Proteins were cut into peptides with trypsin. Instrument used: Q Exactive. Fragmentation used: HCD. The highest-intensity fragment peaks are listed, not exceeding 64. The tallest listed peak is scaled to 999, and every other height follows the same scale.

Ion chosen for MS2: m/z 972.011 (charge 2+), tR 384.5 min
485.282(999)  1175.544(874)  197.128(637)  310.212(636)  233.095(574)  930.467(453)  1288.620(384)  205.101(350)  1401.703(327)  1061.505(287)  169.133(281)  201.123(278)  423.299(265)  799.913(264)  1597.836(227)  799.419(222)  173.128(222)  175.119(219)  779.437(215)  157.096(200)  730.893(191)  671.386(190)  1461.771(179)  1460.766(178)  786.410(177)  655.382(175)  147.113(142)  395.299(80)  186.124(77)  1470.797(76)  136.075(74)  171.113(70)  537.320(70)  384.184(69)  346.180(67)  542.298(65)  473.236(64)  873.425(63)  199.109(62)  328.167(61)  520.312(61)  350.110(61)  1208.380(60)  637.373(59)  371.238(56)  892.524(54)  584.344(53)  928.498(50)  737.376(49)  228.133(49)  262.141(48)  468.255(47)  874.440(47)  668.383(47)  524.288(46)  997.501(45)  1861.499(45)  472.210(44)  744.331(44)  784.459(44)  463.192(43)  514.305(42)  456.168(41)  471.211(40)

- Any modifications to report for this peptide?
  No modifications to list.

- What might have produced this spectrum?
    TMLPVLINMGSDSVPNVR: almost certain

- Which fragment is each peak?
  {"169.133": "PV-CO internal", "175.119": "y1", "197.128": "PV internal", "205.101": "a2", "228.133": "IN internal", "233.095": "b2", "310.212": "LPV internal", "328.167": "b3-H2O", "346.180": "b3", "423.299": "LPVL internal", "468.255": "y4-NH3", "485.282": "y4", "514.305": "a5", "524.288": "b5-H2O", "542.298": "b5", "584.344": "y5", "637.373": "b6-H2O", "655.382": "b6", "668.383": "PVLINM internal", "671.386": "y6", "786.410": "y7", "799.419": "y15^2", "930.467": "y9", "1061.505": "y10", "1175.544": "y11", "1288.620": "y12", "1401.703": "y13", "1597.836": "y15"}

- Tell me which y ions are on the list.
  y1, y4, y5, y6, y7, y9, y10, y11, y12, y13 and y15.

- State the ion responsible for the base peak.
  The annotation at m/z 485.282 is y4, which stands for the last 4 residues (PNVR), charge 1+.

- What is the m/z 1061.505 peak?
  Identity of m/z 1061.505: y10 - the last 10 residues (MGSDSVPNVR), charge 1+.